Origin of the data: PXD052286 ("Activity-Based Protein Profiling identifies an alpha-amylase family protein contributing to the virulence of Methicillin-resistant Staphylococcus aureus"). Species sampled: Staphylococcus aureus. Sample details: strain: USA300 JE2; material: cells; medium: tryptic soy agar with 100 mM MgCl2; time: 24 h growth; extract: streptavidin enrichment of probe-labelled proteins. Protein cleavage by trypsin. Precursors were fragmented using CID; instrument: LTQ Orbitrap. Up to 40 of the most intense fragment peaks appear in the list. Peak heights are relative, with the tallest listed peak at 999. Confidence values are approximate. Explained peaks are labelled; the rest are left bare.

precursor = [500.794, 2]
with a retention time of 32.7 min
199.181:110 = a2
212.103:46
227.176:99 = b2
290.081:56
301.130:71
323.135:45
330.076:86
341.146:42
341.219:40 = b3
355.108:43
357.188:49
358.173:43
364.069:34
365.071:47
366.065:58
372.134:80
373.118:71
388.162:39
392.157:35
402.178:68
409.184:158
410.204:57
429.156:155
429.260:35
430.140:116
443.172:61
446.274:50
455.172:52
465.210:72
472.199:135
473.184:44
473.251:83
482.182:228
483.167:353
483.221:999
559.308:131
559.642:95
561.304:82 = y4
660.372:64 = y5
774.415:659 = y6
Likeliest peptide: LINVEWVK
Estimated probability: 0.90
PTMs: none | Calculated monoisotopic mass: 999.5753 Da | Bond coverage: 3 of 7 | Order taken from the database: E5-K8